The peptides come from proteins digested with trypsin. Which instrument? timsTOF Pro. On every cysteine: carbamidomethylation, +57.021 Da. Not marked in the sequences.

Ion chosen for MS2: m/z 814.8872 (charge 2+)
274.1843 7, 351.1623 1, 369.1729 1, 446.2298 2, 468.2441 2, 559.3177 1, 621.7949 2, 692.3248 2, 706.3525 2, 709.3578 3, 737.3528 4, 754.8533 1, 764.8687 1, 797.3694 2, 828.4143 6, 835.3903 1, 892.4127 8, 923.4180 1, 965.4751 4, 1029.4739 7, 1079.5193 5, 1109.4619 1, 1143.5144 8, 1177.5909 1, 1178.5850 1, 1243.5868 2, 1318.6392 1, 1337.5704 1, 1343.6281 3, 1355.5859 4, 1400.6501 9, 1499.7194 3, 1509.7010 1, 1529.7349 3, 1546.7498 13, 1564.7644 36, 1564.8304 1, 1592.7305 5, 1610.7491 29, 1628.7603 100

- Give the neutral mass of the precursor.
  That works out to 1627.760 Da: (m/z − 1.00728) × 2.

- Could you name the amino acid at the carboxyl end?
  It is arginine (R).

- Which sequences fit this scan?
  EVGTVNHGEM[+15.9949]IGDVR (near certain)

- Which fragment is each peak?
  274.1843  y2
446.2298  y4
559.3177  y5
706.3525  y6
835.3903  y7
892.4127  y8
1029.4739  y9
1143.5144  y10
621.7949  y11^2+
1343.6281  y12
1400.6501  y13
1499.7194  y14
737.3528  b7
923.4180  b9
1355.5859  b13
828.4143  y8-64
965.4751  y9-64
1079.5193  y10-64
1178.5850  y11-64
369.1729  b4-18
468.2441  b5-18
1337.5704  b13-18
709.3578  a7
1628.7603  p

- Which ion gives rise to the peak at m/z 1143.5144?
  The ion y10 gives the peak at m/z 1143.5144; it corresponds to the last 10 residues (NHGEMIGDVR), charge 1+.

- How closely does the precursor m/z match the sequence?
  Taking 814.8885 as the calculated m/z, the error equals -1.6 ppm.

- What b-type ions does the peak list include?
  b7, b9 and b13.

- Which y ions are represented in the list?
  y2, y4, y5, y6, y7, y8, y9, y10, y11, y12, y13 and y14.